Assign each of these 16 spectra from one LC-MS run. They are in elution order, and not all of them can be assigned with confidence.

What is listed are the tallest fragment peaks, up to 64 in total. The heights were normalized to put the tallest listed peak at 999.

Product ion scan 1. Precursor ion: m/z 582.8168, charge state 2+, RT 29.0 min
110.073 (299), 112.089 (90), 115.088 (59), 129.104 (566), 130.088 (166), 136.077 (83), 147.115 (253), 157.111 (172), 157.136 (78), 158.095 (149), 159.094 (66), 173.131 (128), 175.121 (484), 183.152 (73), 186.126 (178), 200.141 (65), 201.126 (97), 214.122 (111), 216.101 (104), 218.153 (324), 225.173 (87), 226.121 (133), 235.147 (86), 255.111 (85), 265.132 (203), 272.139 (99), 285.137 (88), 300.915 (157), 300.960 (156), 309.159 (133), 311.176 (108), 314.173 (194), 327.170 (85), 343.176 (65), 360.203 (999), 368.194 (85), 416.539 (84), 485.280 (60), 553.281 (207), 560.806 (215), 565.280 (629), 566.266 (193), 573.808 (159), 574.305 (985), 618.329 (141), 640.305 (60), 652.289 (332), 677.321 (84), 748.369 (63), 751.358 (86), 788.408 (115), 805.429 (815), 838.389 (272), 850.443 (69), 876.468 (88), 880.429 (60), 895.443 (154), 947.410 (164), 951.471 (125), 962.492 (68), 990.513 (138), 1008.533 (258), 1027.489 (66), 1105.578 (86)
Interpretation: RIFATTDANR
How sure: confident, 99%
Calculated monoisotopic mass: 1163.6047 Da
Bonds covered: 6 of 9
Marked peaks: y1 at 175.121, y3 at 360.203, y7 at 748.369, y8 at 895.443, y9 at 1008.533, b7 at 805.429, b8 at 876.468, b9 at 990.513, y1-H2O at 157.111, y1-NH3 at 158.095, y2-NH3 at 272.139, y3-NH3 at 343.176, b7-NH3 at 788.408, precursor-H2O++ at 573.808, precursor-NH3++ at 574.305, R-NH3 immonium at 112.089

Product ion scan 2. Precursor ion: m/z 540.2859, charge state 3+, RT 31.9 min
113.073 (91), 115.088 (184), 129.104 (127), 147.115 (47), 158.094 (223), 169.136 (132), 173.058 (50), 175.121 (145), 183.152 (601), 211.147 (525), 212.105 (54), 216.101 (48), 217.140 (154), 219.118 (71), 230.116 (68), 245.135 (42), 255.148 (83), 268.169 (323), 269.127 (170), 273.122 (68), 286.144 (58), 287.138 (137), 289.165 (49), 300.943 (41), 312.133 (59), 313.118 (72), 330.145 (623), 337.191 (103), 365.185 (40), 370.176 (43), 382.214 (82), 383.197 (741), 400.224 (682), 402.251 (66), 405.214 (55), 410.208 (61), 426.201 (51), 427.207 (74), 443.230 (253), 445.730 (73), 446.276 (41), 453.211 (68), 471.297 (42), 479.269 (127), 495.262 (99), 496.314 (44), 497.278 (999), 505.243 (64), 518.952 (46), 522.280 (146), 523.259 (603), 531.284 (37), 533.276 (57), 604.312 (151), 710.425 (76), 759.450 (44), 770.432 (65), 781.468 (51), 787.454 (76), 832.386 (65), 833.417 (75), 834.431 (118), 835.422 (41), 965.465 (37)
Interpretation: RPIITEASM[+15.9949]AQTER
How sure: fairly confident, 90%
Calculated monoisotopic mass: 1617.8145 Da
Bonds covered: 6 of 13
Marked peaks: y1 at 175.121, y3 at 405.214, y4 at 533.276, y5 at 604.312, b6 at 710.425, b7 at 781.468, y1-NH3 at 158.094, y2-NH3 at 287.138, precursor-CH4SO+++ at 518.952

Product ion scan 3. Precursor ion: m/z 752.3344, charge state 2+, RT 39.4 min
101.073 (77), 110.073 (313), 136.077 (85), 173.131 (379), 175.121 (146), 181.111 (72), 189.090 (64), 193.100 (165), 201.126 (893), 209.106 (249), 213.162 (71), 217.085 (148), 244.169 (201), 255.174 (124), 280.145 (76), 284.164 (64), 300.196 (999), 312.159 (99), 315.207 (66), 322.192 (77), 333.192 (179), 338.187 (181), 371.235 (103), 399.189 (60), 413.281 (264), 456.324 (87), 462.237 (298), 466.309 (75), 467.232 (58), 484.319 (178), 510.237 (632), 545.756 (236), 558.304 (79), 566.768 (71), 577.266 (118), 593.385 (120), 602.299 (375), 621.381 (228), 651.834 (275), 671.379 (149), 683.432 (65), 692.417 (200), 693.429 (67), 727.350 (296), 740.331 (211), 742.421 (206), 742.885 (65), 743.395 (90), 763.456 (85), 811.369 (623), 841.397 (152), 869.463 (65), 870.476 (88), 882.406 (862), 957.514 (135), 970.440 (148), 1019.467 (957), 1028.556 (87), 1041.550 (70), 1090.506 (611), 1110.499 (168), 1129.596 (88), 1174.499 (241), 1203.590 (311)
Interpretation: DTIGM[+15.9949]ENPYEYR
How sure: fairly confident, 90%
Calculated monoisotopic mass: 1502.6348 Da
Bonds covered: 8 of 11
Marked peaks: y1 at 175.121, y2 at 338.187, y3 at 467.232, y5 at 727.350, y6 at 841.397, y7 at 970.440, y9 at 1174.499, b2 at 217.085, y9-CH4SO at 1110.499, b3-H2O at 312.159, a2 at 189.090, Y immonium at 136.077

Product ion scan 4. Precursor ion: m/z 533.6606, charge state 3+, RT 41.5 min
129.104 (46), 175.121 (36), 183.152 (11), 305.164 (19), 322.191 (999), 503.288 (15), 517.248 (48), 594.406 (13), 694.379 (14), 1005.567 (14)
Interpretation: GVVKPIPTLYRPMK
How sure: tentative, 60%
Not ruled out: something else (tentative, 40%)
Marked peaks: y5 at 694.379, y8 at 1005.567, y8++ at 503.288, b6 at 594.406, a2 at 129.104

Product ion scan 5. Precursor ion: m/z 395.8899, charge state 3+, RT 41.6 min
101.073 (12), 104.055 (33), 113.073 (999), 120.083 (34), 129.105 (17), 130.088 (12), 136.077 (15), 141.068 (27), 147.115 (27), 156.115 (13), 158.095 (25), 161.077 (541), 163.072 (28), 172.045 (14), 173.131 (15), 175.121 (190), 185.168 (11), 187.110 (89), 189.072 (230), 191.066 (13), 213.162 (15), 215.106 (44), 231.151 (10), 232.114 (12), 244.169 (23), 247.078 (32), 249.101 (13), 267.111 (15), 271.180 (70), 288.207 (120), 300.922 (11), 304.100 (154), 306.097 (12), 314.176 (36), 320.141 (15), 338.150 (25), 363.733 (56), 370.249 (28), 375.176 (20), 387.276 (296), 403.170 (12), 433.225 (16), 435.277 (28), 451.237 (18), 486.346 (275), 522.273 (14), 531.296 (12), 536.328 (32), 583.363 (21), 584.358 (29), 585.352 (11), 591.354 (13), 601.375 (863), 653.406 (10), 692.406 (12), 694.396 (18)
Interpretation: EHALAQTFLR
How sure: fairly confident, 90%
Calculated monoisotopic mass: 1184.6302 Da
Bonds covered: 8 of 9
Marked peaks: y1 at 175.121, y2 at 288.207, y3 at 435.277, y4 at 536.328, b2 at 267.111, b3 at 338.150, b4 at 451.237, b5 at 522.273, y1-NH3 at 158.095, y2-NH3 at 271.180, b2-H2O at 249.101, b3-H2O at 320.141, b4-H2O at 433.225, Q immonium at 101.073, F immonium at 120.083
Probably co-isolated: GMDVVLR [z=2] - b2 at 189.072, b3 at 304.100, y3 at 387.276, b4 at 403.170, y4 at 486.346, y5 at 601.375

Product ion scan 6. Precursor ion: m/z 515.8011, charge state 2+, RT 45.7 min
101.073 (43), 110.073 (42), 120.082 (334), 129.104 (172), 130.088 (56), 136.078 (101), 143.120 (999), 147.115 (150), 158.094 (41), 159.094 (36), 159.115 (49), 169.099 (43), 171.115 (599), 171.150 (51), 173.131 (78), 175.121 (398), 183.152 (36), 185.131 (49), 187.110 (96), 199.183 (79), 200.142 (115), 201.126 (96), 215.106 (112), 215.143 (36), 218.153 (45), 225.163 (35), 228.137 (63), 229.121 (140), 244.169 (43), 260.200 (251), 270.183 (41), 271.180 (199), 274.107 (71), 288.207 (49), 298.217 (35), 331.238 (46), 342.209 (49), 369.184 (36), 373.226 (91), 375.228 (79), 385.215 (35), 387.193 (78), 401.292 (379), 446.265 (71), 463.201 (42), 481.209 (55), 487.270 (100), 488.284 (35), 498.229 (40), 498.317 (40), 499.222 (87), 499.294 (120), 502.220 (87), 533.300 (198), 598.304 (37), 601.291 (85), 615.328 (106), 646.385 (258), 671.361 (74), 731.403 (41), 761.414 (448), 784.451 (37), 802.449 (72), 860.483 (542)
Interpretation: AVVDLSADIK
How sure: confident, 99%
Calculated monoisotopic mass: 1029.5706 Da
Bonds covered: 8 of 9
Marked peaks: y1 at 147.115, y2 at 260.200, y3 at 375.228, y4 at 446.265, y5 at 533.300, y6 at 646.385, y7 at 761.414, y8 at 860.483, b2 at 171.115, b3 at 270.183, b4 at 385.215, y1-H2O at 129.104, y1-NH3 at 130.088, a2 at 143.120, int LS-CO at 173.131, int VD-CO at 187.110, int LS at 201.126, int VD at 215.106, int DL at 229.121, int SAD at 274.107, int DLSA at 387.193

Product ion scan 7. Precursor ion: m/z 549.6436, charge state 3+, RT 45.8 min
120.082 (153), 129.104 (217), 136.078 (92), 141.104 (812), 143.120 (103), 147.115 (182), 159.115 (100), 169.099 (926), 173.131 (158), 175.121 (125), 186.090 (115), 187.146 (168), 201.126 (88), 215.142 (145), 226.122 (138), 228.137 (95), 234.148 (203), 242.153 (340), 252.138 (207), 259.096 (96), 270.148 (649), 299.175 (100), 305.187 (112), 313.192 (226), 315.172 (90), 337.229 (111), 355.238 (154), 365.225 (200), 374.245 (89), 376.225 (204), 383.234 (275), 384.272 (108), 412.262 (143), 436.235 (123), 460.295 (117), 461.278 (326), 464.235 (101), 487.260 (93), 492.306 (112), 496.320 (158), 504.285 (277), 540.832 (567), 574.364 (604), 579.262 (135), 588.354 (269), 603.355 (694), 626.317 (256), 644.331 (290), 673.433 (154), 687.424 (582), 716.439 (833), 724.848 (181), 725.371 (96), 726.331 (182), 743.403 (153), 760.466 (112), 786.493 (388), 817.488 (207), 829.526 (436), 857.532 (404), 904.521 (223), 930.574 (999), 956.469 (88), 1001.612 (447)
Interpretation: KVDEATVSGSVLSNLK
How sure: confident, 99%
Calculated monoisotopic mass: 1645.8887 Da
Bonds covered: 9 of 15
Marked peaks: y1 at 147.115, y3 at 374.245, y4 at 461.278, y5 at 574.364, y6 at 673.433, y7 at 760.466, y8 at 817.488, y9 at 904.521, b6 at 644.331, b7 at 743.403, y1-H2O at 129.104, b6-H2O at 626.317

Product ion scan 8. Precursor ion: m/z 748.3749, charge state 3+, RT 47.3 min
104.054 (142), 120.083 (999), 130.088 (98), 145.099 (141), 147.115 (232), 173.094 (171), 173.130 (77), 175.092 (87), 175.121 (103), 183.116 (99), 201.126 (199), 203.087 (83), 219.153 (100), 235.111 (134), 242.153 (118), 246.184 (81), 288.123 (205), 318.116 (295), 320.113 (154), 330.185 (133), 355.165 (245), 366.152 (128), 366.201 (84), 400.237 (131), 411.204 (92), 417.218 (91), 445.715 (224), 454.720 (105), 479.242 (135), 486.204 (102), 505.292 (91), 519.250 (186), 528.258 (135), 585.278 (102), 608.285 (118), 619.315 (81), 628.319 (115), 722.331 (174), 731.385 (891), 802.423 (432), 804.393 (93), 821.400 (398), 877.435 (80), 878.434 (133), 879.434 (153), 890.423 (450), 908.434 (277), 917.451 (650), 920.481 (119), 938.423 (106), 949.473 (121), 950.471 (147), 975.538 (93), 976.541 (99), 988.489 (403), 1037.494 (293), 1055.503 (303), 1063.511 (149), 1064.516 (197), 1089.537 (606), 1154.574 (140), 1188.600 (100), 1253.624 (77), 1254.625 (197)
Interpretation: NNHIENVSFVTADAPEQMVK
How sure: confident, 99%
Calculated monoisotopic mass: 2242.0688 Da
Bonds covered: 15 of 19
Marked peaks: y1 at 147.115, y2 at 246.184, y4 at 505.292, y6 at 731.385, y7 at 802.423, y8 at 917.451, y9 at 988.489, y10 at 1089.537, y11 at 1188.600, b3 at 366.152, b4 at 479.242, b5 at 608.285, b6 at 722.331, b7 at 821.400, b7++ at 411.204, b8 at 908.434, b8++ at 454.720, b9 at 1055.503, b9++ at 528.258, b10 at 1154.574, b11++ at 628.319, y1-NH3 at 130.088, b8-H2O at 890.423, b8-H2O++ at 445.715, b9-H2O at 1037.494, b9-H2O++ at 519.250, b11-H2O++ at 619.315, int TA-CO at 145.099, int TA at 173.094, int VT-CO at 173.130, int VT-H2O at 183.116, int VT at 201.126, int SF at 235.111, int TAD at 288.123, int PEQ at 355.165, int PEQM at 486.204, int PEQMV at 585.278, M immonium at 104.054, F immonium at 120.083

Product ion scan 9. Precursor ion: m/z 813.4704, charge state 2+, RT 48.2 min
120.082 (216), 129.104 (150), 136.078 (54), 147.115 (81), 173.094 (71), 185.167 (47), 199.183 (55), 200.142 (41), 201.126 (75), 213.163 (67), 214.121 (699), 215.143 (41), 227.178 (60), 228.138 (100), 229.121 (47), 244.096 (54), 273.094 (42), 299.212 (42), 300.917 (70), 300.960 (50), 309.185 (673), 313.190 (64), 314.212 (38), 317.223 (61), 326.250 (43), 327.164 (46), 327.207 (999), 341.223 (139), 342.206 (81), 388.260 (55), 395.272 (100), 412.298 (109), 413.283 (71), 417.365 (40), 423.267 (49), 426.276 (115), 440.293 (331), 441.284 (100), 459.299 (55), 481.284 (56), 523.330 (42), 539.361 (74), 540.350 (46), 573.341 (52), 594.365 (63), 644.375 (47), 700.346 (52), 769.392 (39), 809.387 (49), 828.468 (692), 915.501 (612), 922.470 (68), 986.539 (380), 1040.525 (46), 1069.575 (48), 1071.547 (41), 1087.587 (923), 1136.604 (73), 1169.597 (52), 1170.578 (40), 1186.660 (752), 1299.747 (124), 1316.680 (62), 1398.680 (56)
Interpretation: VNLIVTASPSANAAGIK
How sure: fairly confident, 90%
Calculated monoisotopic mass: 1624.9148 Da
Bonds covered: 13 of 16
Marked peaks: y1 at 147.115, y3 at 317.223, y4 at 388.260, y5 at 459.299, y6 at 573.341, y7 at 644.375, y9 at 828.468, y10 at 915.501, y11 at 986.539, y12 at 1087.587, y13 at 1186.660, y14 at 1299.747, b2 at 214.121, b3 at 327.207, b4 at 440.293, b5 at 539.361, y1-H2O at 129.104, y12-H2O at 1069.575, b4-NH3 at 423.267, a3 at 299.212, a4 at 412.298, int TA at 173.094, int IV-CO at 185.167, int LI-CO at 199.183, int NL-CO at 200.142, int VT at 201.126, int IV at 213.163, int LI at 227.178, int NL at 228.138, int AAGI at 313.190, int IVT at 314.212, int LIV at 326.250, int NLI at 341.223

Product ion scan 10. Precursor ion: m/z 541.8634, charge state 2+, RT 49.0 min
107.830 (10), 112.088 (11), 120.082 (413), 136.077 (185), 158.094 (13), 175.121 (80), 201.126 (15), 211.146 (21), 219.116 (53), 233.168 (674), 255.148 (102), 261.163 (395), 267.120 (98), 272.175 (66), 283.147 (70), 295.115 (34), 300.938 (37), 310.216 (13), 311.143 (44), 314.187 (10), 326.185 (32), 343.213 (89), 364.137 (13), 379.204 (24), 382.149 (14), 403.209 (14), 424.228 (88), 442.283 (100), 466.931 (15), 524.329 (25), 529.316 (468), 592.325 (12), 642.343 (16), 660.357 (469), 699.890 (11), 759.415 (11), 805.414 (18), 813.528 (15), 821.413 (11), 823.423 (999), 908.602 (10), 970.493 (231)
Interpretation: LRDILILAR
How sure: fairly confident, 85%
Not ruled out: something else (doubtful, 15%)
Calculated monoisotopic mass: 1081.6972 Da
Bonds covered: 2 of 8
Marked peaks: y1 at 175.121, y7 at 813.528, b8 at 908.602, y1-NH3 at 158.094, R-NH3 immonium at 112.088

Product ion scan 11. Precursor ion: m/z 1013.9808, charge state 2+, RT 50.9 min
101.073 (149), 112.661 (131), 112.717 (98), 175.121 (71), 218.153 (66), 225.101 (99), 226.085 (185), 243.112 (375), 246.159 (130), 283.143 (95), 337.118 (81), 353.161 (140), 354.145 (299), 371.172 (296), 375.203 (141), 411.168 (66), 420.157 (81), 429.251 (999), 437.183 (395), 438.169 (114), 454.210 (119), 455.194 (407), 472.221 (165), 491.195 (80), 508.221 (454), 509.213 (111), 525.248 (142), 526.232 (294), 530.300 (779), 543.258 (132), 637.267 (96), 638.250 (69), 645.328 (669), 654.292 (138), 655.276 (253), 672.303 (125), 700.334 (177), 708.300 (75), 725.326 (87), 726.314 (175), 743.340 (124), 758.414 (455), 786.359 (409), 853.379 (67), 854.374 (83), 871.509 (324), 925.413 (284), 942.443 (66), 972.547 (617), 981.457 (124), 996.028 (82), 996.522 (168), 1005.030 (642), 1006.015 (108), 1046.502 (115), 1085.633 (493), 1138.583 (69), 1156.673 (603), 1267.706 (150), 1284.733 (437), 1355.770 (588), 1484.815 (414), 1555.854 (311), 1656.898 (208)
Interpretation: VQIDGDRFDFVMNDEAR
How sure: fairly confident, 90%
Calculated monoisotopic mass: 2025.9214 Da
Bonds covered: 6 of 16
Marked peaks: y1 at 175.121, y2 at 246.159, y3 at 375.203, y8 at 981.457, y11++ at 700.334, y13++ at 786.359, b9 at 1046.502, y4-H2O at 472.221, Q immonium at 101.073

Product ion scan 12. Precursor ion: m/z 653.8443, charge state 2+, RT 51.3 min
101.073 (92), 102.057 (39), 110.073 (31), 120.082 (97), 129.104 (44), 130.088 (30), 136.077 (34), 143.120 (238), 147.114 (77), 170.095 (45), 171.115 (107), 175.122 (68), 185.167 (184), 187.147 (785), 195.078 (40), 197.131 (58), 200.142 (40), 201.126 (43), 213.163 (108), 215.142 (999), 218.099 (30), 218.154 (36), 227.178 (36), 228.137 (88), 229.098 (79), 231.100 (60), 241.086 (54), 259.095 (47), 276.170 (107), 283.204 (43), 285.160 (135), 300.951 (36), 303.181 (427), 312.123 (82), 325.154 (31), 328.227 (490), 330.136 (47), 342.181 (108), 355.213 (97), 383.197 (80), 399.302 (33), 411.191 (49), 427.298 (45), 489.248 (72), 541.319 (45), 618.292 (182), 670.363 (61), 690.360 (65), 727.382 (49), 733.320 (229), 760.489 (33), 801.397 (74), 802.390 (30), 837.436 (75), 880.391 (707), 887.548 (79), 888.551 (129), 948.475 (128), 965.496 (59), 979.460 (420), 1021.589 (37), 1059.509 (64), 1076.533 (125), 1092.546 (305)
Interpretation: TLLVFDEADQR
How sure: confident, 99%
Calculated monoisotopic mass: 1305.6565 Da
Bonds covered: 8 of 10
Marked peaks: y1 at 175.122, y2 at 303.181, y4 at 489.248, y5 at 618.292, y6 at 733.320, y7 at 880.391, y8 at 979.460, y9 at 1092.546, b2 at 215.142, b3 at 328.227, b4 at 427.298, b2-H2O at 197.131, a2 at 187.147, a4 at 399.302, int LV-CO at 185.167, int LV at 213.163, int LL at 227.178, Q immonium at 101.073, E immonium at 102.057, F immonium at 120.082

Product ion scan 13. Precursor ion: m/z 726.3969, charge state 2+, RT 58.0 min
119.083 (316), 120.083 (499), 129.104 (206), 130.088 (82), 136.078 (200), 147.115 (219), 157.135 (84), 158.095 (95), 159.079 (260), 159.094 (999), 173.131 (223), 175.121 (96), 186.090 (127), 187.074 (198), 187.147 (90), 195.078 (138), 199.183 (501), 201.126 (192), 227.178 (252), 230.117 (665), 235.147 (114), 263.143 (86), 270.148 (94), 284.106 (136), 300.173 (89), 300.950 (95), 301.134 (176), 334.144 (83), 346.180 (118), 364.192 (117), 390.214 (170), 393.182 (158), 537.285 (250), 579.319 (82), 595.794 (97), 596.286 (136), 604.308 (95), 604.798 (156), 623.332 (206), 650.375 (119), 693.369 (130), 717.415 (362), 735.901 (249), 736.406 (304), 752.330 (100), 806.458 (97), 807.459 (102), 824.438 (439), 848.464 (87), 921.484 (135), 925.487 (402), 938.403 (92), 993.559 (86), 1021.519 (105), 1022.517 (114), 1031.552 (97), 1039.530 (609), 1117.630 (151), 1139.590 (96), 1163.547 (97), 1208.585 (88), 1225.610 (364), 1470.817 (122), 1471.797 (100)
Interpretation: LLWNTSSLFTNR
How sure: confident, 99%
Calculated monoisotopic mass: 1450.7569 Da
Bonds covered: 8 of 11
Marked peaks: y1 at 175.121, y3 at 390.214, y4 at 537.285, y5 at 650.375, y7 at 824.438, y8 at 925.487, y9 at 1039.530, y10 at 1225.610, b2 at 227.178, y1-NH3 at 158.095, y9-H2O at 1021.519, y10-NH3 at 1208.585, y10-H2O++ at 604.308, y10-NH3++ at 604.798, a2 at 199.183, int SL-CO at 173.131, int SL at 201.126, int LW at 300.173, int WN at 301.134, F immonium at 120.083, W immonium at 159.094, y9-H2O 13C at 1022.517
Probably co-isolated: TQYVTLPTQISHALPTFMK [z=3] - y1 at 147.115, b2 at 230.117, b3 at 393.182, y5 at 623.332, y7 at 807.459, y9 at 1031.552

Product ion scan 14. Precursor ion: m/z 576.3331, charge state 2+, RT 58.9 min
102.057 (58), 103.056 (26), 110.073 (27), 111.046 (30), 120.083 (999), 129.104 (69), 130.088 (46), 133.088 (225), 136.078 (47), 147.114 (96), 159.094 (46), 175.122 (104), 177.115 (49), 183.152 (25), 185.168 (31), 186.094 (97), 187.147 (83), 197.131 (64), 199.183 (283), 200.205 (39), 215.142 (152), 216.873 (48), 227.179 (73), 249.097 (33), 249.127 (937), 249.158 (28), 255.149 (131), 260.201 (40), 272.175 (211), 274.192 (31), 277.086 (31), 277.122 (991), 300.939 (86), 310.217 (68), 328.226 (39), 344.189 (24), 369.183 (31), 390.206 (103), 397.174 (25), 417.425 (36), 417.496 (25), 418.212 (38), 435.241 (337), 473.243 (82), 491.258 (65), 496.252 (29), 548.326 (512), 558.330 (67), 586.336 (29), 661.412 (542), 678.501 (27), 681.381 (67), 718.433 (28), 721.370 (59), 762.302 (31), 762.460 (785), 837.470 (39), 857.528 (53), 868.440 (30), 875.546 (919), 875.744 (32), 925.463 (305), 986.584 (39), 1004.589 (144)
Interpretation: FELTLLYPR
How sure: confident, 99%
Calculated monoisotopic mass: 1150.6386 Da
Bonds covered: 8 of 8
Marked peaks: y1 at 175.122, y2 at 272.175, y3 at 435.241, y4 at 548.326, y5 at 661.412, y6 at 762.460, y7 at 875.546, y8 at 1004.589, b2 at 277.122, b3 at 390.206, b4 at 491.258, y2-NH3 at 255.149, y3-NH3 at 418.212, y7-H2O at 857.528, y8-H2O at 986.584, b4-H2O at 473.243, b5-H2O at 586.336, a2 at 249.127, int LT-CO at 187.147, int LT-H2O at 197.131, int LL-CO at 199.183, int LT at 215.142, int LL at 227.179, int LTL-H2O at 310.217, int LTL at 328.226, E immonium at 102.057, F immonium at 120.083, Y immonium at 136.078

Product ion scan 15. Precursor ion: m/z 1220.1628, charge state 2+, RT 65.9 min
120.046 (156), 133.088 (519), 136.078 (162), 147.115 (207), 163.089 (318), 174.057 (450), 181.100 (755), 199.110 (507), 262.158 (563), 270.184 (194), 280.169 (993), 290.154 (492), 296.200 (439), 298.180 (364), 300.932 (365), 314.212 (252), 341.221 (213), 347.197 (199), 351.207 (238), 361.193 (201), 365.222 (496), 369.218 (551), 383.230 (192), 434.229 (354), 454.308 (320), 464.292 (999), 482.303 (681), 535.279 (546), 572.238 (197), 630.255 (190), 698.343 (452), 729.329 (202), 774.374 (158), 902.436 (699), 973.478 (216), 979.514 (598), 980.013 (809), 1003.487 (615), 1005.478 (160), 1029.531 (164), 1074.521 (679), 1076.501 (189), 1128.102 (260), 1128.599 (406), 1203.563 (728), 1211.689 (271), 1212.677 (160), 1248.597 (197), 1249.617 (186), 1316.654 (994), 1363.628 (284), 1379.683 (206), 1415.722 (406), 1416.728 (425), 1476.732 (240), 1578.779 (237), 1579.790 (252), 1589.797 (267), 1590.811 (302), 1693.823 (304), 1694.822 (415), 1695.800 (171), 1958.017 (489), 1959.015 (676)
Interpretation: IAPTVPTGILIDQFAQESTYFK
How sure: fairly confident, 90%
Calculated monoisotopic mass: 2438.2733 Da
Bonds covered: 11 of 21
Marked peaks: y1 at 147.115, y6 at 774.374, y7 at 902.436, y8 at 973.478, y10 at 1248.597, y11 at 1363.628, y12 at 1476.732, y13 at 1589.797, y17 at 1958.017, y17++ at 979.514, y20++ at 1128.102, b4 at 383.230, b5 at 482.303, b4-H2O at 365.222, b5-H2O at 464.292, a5 at 454.308, int PTV-H2O at 280.169, int PTV at 298.180, int APTV at 369.218, Y immonium at 136.078, y17++ 13C at 980.013, y20++ 13C at 1128.599, y13 13C at 1590.811, y17 13C at 1959.015

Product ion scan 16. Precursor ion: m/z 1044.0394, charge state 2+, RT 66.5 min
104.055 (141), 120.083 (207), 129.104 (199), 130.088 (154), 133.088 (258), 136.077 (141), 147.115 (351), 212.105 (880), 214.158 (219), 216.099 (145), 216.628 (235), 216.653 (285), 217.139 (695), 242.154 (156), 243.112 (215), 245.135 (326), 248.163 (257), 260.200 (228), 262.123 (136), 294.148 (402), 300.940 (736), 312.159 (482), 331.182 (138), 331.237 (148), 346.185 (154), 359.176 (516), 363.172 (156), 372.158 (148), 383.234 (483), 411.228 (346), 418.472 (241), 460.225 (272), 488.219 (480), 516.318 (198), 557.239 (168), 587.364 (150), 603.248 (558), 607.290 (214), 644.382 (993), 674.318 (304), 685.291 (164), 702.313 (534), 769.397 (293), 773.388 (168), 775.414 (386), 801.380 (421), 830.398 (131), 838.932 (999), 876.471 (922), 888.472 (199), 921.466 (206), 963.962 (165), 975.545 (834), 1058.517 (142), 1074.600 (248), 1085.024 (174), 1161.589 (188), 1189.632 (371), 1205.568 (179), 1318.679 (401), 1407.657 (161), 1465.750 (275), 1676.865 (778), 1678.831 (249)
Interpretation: [-17.0265]-QTVVPNFEDVVTMGANAAIK
How sure: confident, 99%
Calculated monoisotopic mass: 2086.0405 Da
Bonds covered: 15 of 19
Marked peaks: y1 at 147.115, y2 at 260.200, y3 at 331.237, y5 at 516.318, y6 at 587.364, y7 at 644.382, y8 at 775.414, y9 at 876.471, y10 at 975.545, y11 at 1074.600, y12 at 1189.632, y13 at 1318.679, y14 at 1465.750, y16 at 1676.865, y16++ at 838.932, y17++ at 888.472, b3 at 312.159, b4 at 411.228, b7 at 769.397, y1-H2O at 129.104, y1-NH3 at 130.088, b3-H2O at 294.148, a4 at 383.234, int PN at 212.105, int GAN at 243.112, int NF at 262.123, int PNF at 359.176, int PNFE at 488.219, int PNFED at 603.248, int PNFEDV at 702.313, M immonium at 104.055, F immonium at 120.083

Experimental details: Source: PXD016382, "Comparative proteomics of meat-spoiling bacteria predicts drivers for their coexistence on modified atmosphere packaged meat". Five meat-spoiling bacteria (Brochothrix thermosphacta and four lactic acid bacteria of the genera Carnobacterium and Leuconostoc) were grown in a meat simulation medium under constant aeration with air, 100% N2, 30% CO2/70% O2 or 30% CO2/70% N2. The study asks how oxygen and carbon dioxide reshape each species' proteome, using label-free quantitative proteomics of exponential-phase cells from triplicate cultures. Experimental condition: material: bacterial cells; medium: meat simulation medium; time: exponential growth phase. Enzyme used for proteolysis: trypsin. Fragmentation was carried out by HCD, with Q Exactive HF-X as the instrument.